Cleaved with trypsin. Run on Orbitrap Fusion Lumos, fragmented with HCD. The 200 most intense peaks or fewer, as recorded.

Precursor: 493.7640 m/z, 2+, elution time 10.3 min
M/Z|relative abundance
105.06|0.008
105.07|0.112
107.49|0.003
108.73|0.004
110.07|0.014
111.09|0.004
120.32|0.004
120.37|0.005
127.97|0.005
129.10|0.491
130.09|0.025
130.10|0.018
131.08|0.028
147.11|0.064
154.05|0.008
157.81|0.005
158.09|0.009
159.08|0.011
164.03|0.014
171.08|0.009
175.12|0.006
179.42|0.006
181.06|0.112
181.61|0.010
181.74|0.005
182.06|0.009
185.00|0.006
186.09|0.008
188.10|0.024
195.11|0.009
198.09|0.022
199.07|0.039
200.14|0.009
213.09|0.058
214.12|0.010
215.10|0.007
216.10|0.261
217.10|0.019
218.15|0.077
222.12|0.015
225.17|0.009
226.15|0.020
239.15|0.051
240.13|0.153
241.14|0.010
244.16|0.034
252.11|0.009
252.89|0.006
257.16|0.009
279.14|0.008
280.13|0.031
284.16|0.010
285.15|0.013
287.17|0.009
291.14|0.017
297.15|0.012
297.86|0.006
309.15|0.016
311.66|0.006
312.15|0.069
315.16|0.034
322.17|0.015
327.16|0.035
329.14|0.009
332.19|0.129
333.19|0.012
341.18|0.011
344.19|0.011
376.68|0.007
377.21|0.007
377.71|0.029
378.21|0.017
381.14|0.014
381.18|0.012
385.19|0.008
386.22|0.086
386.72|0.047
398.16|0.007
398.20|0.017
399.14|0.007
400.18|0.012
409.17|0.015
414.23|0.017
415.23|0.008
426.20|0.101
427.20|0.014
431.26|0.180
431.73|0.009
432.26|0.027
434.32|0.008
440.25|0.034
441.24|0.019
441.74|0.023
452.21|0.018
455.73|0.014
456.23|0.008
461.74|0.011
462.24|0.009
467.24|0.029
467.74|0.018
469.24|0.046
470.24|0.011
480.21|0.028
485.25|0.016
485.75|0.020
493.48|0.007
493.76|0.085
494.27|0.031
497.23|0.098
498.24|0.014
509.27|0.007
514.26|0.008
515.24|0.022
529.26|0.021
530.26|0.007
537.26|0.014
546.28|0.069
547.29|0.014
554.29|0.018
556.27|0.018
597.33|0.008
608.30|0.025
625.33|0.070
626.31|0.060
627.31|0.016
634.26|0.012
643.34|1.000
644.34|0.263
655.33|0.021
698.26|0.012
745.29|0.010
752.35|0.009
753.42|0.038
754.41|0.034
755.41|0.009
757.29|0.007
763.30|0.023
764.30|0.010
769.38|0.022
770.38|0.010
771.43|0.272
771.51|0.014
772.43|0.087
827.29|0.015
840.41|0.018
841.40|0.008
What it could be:
* SQKPDVNAK: firm, 99%
Theoretical neutral mass: 985.5193 Da
Explained intensity: 78%
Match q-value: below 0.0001
Precursor neutral mass: 985.513 Da
Fragment assignments: 643.34 [y6], 129.10 [y1-18], 771.43 [y7], 644.34 [y6 M+1], 216.10 [b2], 431.26 [y4], 332.19 [y3], 426.20 [internal-PDVN], 497.23 [internal-PDVNA], 772.43 [y7 M+1], 386.22 [y7^2], 493.76 [p^2], 218.15 [y2], 625.33 [y6-18], 546.28 [y5], 312.15 [internal-PDV], 147.11 [y1], 626.31 [y6-17], 213.09 [internal-PD], 386.72 [y7^2 M+1], 469.24 [internal-QKPD], 199.07 [b2-17], 753.42 [y7-18], 327.16 [b3-17], 315.16 [y3-17], 754.41 [y7-17], 440.25 [internal-KPDV], 494.27 [p^2 M+1], 377.71 [y7-17^2], 432.26 [y4 M+1], 130.09 [y1-17], 188.10 [a2], 441.74 [y8-17^2], 198.09 [b2-18], 769.38 [b7], 529.26 [y5-17], 655.33 [b6], 226.15 [internal-KP], 217.10 [b2 M+1], 441.24 [b4], 840.41 [b8], 556.27 [b5], 130.10 [y1-18 M+1], 414.23 [y4-17], 378.21 [y7-17^2 M+1], 627.31 [y6-17 M+1], 485.25 [p-17^2], 322.17 [y6^2], 547.29 [y5 M+1], 498.24 [internal-PDVNA M+1], 427.20 [internal-PDVN M+1], 285.15 [internal-VNA], 333.19 [y3 M+1], 400.18 [internal-DVNA], 344.19 [b3], 341.18 [internal-KPD], 470.24 [internal-QKPD M+1], 214.12 [internal-VN], 770.38 [b7 M+1], 752.35 [b7-17], 158.09 [internal-NA-28], 755.41 [y7-17 M+1], 200.14 [y2-18], 329.14 [internal-DVN], 257.16 [internal-QK], 415.23 [y4-17 M+1], 186.09 [internal-NA], 385.19 [b7^2], 530.26 [y5-17 M+1], 377.21 [y7-18^2], 376.68 [b7-17^2], 215.10 [internal-DV]